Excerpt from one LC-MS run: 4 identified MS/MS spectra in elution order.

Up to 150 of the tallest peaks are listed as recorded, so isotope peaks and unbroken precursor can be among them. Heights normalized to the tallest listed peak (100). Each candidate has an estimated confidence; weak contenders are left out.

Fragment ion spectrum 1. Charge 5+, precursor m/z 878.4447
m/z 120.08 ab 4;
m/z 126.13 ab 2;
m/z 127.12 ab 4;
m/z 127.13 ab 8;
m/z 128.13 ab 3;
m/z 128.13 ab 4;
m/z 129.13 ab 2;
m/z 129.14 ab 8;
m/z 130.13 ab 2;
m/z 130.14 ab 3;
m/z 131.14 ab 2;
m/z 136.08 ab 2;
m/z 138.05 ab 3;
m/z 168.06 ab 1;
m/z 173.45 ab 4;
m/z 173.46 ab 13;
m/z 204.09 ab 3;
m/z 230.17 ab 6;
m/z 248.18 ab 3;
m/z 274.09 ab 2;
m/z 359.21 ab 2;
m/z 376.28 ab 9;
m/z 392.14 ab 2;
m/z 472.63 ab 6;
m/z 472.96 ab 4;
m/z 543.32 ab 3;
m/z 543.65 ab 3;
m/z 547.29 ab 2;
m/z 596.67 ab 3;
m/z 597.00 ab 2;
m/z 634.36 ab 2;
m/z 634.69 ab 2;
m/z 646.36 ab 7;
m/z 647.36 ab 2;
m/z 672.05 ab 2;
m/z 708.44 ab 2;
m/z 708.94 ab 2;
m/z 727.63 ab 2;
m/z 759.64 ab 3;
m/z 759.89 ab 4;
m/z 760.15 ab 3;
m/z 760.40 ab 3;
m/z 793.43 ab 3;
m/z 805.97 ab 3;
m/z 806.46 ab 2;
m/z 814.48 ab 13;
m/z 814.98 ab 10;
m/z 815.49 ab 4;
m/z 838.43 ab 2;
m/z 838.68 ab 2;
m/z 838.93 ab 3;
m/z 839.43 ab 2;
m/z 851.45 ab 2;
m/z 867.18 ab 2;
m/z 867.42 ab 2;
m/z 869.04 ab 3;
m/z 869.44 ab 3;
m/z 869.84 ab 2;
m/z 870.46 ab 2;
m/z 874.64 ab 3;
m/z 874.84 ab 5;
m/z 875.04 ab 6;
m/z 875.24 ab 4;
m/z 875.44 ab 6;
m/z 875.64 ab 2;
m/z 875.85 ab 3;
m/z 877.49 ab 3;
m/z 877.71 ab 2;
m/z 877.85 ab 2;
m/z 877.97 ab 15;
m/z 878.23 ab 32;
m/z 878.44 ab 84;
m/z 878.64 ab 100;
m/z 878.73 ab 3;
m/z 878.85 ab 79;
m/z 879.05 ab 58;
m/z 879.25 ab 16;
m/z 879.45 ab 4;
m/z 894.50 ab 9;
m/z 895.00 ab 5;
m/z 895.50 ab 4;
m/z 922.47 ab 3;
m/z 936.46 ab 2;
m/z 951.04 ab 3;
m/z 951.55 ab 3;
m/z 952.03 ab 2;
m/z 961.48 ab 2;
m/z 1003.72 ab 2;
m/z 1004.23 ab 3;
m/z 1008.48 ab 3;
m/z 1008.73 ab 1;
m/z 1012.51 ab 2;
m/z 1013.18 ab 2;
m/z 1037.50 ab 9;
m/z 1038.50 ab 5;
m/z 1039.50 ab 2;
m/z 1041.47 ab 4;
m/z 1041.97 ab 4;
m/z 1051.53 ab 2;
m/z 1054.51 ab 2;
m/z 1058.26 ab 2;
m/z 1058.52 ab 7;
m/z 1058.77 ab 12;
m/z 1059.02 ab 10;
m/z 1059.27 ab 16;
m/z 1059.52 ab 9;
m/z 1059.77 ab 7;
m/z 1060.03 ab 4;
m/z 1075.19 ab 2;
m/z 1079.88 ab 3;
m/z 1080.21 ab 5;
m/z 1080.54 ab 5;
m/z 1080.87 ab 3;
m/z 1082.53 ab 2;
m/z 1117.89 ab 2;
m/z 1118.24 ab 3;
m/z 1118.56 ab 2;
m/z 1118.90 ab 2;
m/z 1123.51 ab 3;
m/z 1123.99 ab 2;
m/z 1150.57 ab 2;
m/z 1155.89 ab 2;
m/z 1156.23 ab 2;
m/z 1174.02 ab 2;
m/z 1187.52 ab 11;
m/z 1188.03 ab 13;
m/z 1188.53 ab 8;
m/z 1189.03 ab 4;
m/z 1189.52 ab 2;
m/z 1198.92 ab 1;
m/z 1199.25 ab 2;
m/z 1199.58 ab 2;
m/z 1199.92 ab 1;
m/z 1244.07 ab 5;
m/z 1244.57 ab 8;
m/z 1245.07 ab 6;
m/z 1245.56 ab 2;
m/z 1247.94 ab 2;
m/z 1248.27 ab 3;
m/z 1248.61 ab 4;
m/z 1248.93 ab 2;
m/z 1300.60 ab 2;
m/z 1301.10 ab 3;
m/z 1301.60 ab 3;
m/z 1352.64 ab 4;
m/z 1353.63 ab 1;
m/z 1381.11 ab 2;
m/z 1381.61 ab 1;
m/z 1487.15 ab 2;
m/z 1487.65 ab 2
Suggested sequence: (tmt)-ESTVFEDLSDEAERDEYELLC(cam)PDNTRK(tmt)PVDK(tmt) with an M+1 precursor (high)
PTMs: a TMT 6/10/11-plex tag on the N-terminus, carbamidomethylation on C21, a TMT 6/10/11-plex tag on K27 and a TMT 6/10/11-plex tag on K31
Peaks accounted for:
376.28	y1
708.44	y8(2+)
472.63	y8(3+)
814.48	y10(2+)
543.32	y10(3+)
894.50	y11(2+)
596.67	y11(3+)
951.04	y12(2+)
634.36	y12(3+)
672.05	y13(3+)
1012.51	y21(3+)
1079.88	y23(3+)
1155.89	y25(3+)
1198.92	y26(3+)
1247.94	y27(3+)
359.21	b1
547.29	b3
646.36	b4
793.43	b5
922.47	b6
1037.50	b7
1150.57	b8
1352.64	b10
1041.47	b16(2+)
1187.52	b18(2+)
1244.07	b19(2+)
1300.60	b20(2+)
805.97	y10-NH3(2+)
874.64	prec-H2O(5+)
874.84	prec-NH3(5+)
392.14	int(FED)
120.08	F immonium
136.08	Y immonium
230.17	tag ion
126.13	tag reporter
127.12	tag reporter
127.13	tag reporter
128.13	tag reporter
128.13	tag reporter
129.13	tag reporter
129.14	tag reporter
130.13	tag reporter
130.14	tag reporter
131.14	tag reporter
472.96	y8(3+) 13C
543.65	y10(3+) 13C
597.00	y11(3+) 13C
634.69	y12(3+) 13C
708.94	y8(2+) 13C
806.46	y10-NH3(2+) 13C
814.98	y10(2+) 13C
815.49	y10(2+) 13C2
875.04	prec-NH3(5+) 13C
875.24	prec-NH3(5+) 13C2
875.44	prec-NH3(5+) 13C3
895.00	y11(2+) 13C
895.50	y11(2+) 13C2
951.55	y12(2+) 13C
1038.50	b7 13C
1039.50	b7 13C2
1041.97	b16(2+) 13C
1080.21	y23(3+) 13C
1080.54	y23(3+) 13C2
1080.87	y23(3+) 13C3
1156.23	y25(3+) 13C
1188.03	b18(2+) 13C
1188.53	b18(2+) 13C2
1189.03	b18(2+) 13C3
1199.25	y26(3+) 13C
1199.58	y26(3+) 13C2
1199.92	y26(3+) 13C3
1244.57	b19(2+) 13C
1245.07	b19(2+) 13C2
1245.56	b19(2+) 13C3
1248.27	y27(3+) 13C
1248.61	y27(3+) 13C2
1301.10	b20(2+) 13C
1301.60	b20(2+) 13C2

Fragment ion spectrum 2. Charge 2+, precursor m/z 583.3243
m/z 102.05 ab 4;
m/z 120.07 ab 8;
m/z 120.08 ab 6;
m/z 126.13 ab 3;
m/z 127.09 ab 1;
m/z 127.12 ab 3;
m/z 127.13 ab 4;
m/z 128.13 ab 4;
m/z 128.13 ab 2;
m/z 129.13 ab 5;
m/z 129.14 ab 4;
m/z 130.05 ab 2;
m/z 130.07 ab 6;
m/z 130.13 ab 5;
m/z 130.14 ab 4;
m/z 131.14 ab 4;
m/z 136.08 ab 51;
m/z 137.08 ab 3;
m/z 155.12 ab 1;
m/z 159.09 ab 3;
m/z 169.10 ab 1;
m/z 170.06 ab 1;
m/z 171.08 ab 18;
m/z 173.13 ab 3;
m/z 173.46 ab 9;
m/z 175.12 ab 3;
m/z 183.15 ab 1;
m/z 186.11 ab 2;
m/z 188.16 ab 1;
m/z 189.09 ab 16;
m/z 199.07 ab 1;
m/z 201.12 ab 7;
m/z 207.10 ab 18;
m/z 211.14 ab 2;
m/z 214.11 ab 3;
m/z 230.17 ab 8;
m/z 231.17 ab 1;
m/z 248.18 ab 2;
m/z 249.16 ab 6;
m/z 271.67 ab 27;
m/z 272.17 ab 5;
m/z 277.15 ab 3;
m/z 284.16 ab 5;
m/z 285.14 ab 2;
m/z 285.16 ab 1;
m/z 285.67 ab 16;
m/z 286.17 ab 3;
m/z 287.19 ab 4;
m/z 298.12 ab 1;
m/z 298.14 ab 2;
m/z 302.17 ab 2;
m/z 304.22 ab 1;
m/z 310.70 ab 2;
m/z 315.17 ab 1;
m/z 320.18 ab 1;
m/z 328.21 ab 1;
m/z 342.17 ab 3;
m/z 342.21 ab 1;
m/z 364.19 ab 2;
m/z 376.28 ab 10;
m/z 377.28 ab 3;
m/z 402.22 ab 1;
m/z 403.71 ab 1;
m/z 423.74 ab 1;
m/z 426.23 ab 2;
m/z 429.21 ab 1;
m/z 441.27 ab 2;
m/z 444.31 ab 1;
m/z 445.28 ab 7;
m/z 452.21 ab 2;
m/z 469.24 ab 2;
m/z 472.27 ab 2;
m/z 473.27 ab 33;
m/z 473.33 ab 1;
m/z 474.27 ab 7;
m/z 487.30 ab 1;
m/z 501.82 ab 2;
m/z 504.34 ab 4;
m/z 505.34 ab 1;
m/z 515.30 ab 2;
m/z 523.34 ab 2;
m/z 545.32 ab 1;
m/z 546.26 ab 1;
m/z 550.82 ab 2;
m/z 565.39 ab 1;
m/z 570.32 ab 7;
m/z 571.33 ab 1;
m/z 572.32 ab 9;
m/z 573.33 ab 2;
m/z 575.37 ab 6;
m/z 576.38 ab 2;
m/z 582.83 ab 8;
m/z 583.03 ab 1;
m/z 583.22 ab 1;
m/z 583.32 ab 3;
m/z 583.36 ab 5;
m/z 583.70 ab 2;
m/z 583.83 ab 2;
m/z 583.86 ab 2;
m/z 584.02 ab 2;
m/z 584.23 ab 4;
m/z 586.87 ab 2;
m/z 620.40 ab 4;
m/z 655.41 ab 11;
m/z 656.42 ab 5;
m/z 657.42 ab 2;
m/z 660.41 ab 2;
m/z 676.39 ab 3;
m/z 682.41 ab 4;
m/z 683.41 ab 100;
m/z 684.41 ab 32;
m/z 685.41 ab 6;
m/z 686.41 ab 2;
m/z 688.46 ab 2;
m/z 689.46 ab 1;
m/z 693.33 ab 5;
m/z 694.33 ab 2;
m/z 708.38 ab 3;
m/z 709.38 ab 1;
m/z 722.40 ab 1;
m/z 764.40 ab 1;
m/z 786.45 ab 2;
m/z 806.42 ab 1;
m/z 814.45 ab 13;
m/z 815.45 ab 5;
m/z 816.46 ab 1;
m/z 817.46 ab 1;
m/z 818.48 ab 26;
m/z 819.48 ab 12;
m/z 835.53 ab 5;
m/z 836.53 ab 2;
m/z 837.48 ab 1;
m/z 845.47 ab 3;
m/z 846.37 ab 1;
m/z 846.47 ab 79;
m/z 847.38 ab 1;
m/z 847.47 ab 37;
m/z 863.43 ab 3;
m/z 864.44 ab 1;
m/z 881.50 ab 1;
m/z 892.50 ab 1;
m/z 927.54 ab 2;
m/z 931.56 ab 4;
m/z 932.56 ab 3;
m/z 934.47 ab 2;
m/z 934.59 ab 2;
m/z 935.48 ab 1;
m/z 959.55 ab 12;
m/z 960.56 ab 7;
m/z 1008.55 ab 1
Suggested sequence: (tmt)-GWPLYLST (high)
PTMs: a TMT 6/10/11-plex tag on the N-terminus
Peaks accounted for:
120.07	y1
207.10	y2
320.18	y3
287.19	b1
473.27	b2
570.32	b3
683.41	b4
846.47	b5
959.55	b6
102.05	y1-H2O
189.09	y2-H2O
302.17	y3-H2O
445.28	a2
655.41	a4
818.48	a5
931.56	a6
583.32	prec(2+)
173.13	int(LS-CO)
183.15	int(PL-CO)
201.12	int(LS)
211.14	int(PL)
249.16	int(LY-CO)
277.15	int(LY)
364.19	int(YLS)
136.08	Y immonium
159.09	W immonium
230.17	tag ion
126.13	tag reporter
127.12	tag reporter
127.13	tag reporter
128.13	tag reporter
128.13	tag reporter
129.13	tag reporter
129.14	tag reporter
130.13	tag reporter
130.14	tag reporter
131.14	tag reporter
137.08	Y immonium 13C
231.17	tag ion 13C
474.27	b2 13C
571.33	b3 13C
583.83	prec(2+) 13C
656.42	a4 13C
657.42	a4 13C2
684.41	b4 13C
685.41	b4 13C2
686.41	b4 13C3
819.48	a5 13C
847.47	b5 13C
932.56	a6 13C
960.56	b6 13C

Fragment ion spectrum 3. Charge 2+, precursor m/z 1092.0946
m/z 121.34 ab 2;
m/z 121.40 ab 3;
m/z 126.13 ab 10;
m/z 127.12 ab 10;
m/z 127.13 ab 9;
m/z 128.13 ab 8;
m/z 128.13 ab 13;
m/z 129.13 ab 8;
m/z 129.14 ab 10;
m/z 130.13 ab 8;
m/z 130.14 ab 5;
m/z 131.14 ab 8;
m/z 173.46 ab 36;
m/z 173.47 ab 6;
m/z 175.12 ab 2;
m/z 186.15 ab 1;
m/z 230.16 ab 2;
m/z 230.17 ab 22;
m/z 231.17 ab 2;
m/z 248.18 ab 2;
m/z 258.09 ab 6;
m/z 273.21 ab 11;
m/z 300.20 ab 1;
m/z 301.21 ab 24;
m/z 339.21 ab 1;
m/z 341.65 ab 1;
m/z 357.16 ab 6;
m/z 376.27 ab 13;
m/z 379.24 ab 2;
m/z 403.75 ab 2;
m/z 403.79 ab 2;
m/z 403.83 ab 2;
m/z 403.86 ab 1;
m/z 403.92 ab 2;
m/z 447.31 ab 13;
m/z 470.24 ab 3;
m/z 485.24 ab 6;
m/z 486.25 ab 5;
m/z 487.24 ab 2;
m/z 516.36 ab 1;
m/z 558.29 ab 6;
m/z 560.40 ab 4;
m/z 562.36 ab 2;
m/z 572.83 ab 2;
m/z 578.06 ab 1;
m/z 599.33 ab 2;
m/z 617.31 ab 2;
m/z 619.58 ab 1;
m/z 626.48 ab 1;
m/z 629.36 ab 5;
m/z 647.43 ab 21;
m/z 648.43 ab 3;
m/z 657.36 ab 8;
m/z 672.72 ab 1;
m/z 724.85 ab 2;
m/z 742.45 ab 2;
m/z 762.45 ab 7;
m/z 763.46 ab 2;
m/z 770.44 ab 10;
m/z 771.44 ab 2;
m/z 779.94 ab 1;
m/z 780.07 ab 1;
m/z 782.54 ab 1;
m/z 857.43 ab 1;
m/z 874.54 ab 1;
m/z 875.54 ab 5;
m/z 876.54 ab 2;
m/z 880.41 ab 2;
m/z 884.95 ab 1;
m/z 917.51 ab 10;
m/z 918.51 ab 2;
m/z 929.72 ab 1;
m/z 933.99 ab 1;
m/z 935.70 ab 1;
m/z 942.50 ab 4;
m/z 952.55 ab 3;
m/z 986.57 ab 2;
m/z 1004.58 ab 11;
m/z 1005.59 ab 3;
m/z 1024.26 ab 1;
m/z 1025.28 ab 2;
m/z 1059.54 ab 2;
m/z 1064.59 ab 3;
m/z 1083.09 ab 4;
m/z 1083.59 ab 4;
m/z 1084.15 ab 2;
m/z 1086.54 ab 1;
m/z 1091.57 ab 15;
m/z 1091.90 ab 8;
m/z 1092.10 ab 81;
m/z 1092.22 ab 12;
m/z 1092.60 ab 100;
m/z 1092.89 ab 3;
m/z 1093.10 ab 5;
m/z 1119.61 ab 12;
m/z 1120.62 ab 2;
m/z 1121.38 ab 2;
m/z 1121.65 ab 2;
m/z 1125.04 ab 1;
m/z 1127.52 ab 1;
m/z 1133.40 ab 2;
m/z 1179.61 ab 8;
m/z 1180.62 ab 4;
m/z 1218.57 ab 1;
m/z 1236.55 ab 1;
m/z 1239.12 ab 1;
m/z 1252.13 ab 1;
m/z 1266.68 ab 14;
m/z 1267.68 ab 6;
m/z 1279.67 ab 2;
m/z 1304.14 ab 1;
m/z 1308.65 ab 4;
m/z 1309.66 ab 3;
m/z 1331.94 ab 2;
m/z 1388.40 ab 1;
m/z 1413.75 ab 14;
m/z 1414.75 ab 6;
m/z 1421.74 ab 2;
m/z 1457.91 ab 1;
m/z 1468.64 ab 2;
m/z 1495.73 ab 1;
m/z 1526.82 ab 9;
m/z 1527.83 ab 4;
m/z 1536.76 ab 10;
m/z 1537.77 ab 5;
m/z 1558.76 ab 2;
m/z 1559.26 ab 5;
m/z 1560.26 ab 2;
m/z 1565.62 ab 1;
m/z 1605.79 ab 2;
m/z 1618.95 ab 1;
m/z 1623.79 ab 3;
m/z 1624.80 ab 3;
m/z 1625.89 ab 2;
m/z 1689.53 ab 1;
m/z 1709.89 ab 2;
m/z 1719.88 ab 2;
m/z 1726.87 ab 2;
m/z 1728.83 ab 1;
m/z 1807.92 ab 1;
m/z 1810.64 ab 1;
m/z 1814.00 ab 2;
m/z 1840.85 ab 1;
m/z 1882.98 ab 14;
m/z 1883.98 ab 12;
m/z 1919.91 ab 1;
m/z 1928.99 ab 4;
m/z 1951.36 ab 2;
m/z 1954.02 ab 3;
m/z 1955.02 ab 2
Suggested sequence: (tmt)-APC(cam)VLFFDELDSIAK(tmt) (high)
PTMs: a TMT 6/10/11-plex tag on the N-terminus, carbamidomethylation on C3 and a TMT 6/10/11-plex tag on K15
Peaks accounted for:
376.27	y1
447.31	y2
560.40	y3
647.43	y4
762.45	y5
875.54	y6
1004.58	y7
1119.61	y8
1266.68	y9
1413.75	y10
1526.82	y11
1625.89	y12
1882.98	y14
301.21	b1
558.29	b3
657.36	b4
770.44	b5
917.51	b6
1064.59	b7
1179.61	b8
1308.65	b9
1421.74	b10
1536.76	b11
1623.79	b12
1807.92	b14
986.57	y7-H2O
1605.79	b12-H2O
273.21	a1
629.36	a4
742.45	a5
1083.09	prec-H2O(2+)
1092.10	prec(2+)
258.09	int(PC(cam))
357.16	int(PC(cam)V)
470.24	int(PC(cam)VL)
617.31	int(PC(cam)VLF)
230.17	tag ion
126.13	tag reporter
127.12	tag reporter
127.13	tag reporter
128.13	tag reporter
128.13	tag reporter
129.13	tag reporter
129.14	tag reporter
130.13	tag reporter
130.14	tag reporter
131.14	tag reporter
231.17	tag ion 13C
648.43	y4 13C
763.46	y5 13C
771.44	b5 13C
876.54	y6 13C
918.51	b6 13C
1005.59	y7 13C
1083.59	prec-H2O(2+) 13C
1092.60	prec(2+) 13C
1093.10	prec(2+) 13C2
1120.62	y8 13C
1267.68	y9 13C
1309.66	b9 13C
1414.75	y10 13C
1527.83	y11 13C
1537.77	b11 13C
1624.80	b12 13C
1883.98	y14 13C

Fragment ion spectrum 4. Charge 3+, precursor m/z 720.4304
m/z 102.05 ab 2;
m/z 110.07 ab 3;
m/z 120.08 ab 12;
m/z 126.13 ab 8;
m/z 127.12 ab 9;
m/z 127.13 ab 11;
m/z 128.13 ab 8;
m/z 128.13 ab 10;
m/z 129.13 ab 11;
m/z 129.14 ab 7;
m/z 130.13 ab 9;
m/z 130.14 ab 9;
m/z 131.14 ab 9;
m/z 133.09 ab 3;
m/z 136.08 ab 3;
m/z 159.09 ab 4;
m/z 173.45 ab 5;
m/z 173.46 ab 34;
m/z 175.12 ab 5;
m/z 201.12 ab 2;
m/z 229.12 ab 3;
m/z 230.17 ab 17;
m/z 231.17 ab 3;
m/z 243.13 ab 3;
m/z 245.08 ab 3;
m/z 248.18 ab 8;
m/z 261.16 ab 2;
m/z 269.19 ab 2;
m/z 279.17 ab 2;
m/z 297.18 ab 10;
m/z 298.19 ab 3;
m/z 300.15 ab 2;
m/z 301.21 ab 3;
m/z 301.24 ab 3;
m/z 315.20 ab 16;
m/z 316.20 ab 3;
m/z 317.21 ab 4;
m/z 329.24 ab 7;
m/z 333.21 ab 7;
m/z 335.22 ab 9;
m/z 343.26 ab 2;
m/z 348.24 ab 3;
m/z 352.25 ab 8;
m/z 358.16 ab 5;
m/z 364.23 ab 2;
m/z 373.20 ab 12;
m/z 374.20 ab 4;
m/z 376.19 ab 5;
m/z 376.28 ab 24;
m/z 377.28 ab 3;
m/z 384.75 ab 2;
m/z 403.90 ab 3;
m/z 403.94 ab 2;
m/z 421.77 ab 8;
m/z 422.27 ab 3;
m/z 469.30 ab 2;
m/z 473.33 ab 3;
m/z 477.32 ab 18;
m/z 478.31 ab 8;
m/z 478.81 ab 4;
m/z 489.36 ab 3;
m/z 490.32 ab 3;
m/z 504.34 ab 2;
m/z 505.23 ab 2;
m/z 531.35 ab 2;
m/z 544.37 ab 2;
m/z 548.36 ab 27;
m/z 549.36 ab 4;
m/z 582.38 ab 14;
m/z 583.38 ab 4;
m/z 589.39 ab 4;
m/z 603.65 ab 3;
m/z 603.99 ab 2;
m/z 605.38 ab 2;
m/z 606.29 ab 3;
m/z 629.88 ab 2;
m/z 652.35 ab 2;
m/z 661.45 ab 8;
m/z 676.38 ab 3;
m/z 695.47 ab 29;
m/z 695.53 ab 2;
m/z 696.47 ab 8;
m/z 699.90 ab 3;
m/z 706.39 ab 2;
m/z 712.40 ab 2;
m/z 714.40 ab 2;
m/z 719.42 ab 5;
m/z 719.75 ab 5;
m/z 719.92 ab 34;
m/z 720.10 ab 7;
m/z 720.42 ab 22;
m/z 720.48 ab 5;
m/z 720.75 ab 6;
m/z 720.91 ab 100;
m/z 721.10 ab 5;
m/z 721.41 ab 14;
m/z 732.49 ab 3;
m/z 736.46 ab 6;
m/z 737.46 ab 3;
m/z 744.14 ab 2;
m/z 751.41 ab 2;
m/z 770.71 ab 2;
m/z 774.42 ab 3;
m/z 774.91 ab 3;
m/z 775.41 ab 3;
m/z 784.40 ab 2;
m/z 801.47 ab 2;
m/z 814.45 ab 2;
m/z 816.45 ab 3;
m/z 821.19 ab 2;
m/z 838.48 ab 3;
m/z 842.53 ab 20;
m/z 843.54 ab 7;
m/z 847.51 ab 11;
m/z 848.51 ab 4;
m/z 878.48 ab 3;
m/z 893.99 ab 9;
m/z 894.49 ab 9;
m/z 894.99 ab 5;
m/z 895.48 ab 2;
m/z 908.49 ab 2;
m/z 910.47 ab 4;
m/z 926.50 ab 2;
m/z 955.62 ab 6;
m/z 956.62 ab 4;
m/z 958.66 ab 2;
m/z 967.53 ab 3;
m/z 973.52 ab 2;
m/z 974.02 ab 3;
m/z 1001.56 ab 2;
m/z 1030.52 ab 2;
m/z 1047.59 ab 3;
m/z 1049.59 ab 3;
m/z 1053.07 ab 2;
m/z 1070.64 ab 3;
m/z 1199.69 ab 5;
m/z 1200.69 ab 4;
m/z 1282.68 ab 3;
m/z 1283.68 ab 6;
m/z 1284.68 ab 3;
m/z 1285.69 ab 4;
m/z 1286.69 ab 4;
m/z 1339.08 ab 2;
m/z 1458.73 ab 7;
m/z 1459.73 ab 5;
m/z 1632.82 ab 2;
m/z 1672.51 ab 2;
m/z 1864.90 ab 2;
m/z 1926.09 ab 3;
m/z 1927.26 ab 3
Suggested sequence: (tmt)-APAIIFIDEIDAIATK(tmt) (high)
PTMs: a TMT 6/10/11-plex tag on the N-terminus and a TMT 6/10/11-plex tag on K16
Peaks accounted for:
376.28	y1
477.32	y2
548.36	y3
661.45	y4
732.49	y5
847.51	y6
301.21	b1
469.30	b3
582.38	b4
695.47	b5
842.53	b6
955.62	b7
1070.64	b8
1199.69	b9
300.15	int(IDA)
358.16	int(IDE)
376.19	int(FID)
505.23	int(FIDE)
102.05	E immonium
120.08	F immonium
230.17	tag ion
126.13	tag reporter
127.12	tag reporter
127.13	tag reporter
128.13	tag reporter
128.13	tag reporter
129.13	tag reporter
129.14	tag reporter
130.13	tag reporter
130.14	tag reporter
131.14	tag reporter
231.17	tag ion 13C
377.28	y1 13C
549.36	y3 13C
583.38	b4 13C
696.47	b5 13C
843.54	b6 13C
848.51	y6 13C
956.62	b7 13C
1200.69	b9 13C

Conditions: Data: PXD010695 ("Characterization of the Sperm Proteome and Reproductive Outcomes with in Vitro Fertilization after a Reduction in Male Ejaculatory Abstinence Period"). The origin of the sample is Homo sapiens. Experimental condition: material: sperm from semen; clinical group: normal. The protein sample was treated with trypsin for digestion. For these measurements the instrument was Orbitrap Fusion and fragmentation was done by HCD.